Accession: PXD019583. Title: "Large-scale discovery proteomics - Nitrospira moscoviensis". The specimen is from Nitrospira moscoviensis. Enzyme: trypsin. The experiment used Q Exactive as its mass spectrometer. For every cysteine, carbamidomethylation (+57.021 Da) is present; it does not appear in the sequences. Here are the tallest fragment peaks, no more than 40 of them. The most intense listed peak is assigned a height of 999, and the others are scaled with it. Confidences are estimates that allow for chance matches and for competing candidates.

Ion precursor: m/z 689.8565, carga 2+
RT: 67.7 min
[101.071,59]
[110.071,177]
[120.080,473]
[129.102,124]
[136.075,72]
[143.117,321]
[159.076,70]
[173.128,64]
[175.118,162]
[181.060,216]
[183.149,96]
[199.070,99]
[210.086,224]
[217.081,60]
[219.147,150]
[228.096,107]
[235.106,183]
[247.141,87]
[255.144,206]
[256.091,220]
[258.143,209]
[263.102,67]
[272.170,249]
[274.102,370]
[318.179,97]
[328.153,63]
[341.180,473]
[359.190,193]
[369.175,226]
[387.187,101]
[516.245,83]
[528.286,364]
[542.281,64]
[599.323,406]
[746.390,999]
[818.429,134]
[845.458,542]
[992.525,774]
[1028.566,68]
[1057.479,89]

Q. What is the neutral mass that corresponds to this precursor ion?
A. Using (m/z − 1.00728) × 2, the mass is 1377.698 Da.

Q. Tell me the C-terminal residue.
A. Arginine, R.

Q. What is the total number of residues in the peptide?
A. Residue count: 13.

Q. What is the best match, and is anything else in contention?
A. ESGIFVFAGAQPR (almost certain, 99%)

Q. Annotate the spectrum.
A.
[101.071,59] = imm Q
[110.071,177] = ?
[120.080,473] = imm F
[129.102,124] = ?
[136.075,72] = ?
[143.117,321] = ?
[159.076,70] = ?
[173.128,64] = ?
[175.118,162] = y1
[181.060,216] = ?
[183.149,96] = ?
[199.070,99] = b2-H2O
[210.086,224] = ?
[217.081,60] = b2
[219.147,150] = FV-CO internal
[228.096,107] = ?
[235.106,183] = ?
[247.141,87] = FV internal
[255.144,206] = y2-NH3
[256.091,220] = b3-H2O
[258.143,209] = SGI internal
[263.102,67] = ?
[272.170,249] = y2
[274.102,370] = b3
[318.179,97] = GIF internal
[328.153,63] = ?
[341.180,473] = ?
[359.190,193] = a4
[369.175,226] = b4-H2O
[387.187,101] = b4
[516.245,83] = b5-H2O
[528.286,364] = y5
[542.281,64] = ?
[599.323,406] = y6
[746.390,999] = y7
[818.429,134] = ?
[845.458,542] = y8
[992.525,774] = y9
[1028.566,68] = ?
[1057.479,89] = ?

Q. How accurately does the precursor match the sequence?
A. By calculation the m/z is 689.8593, which means an error of -4.1 ppm.

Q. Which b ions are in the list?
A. b2, b3 and b4.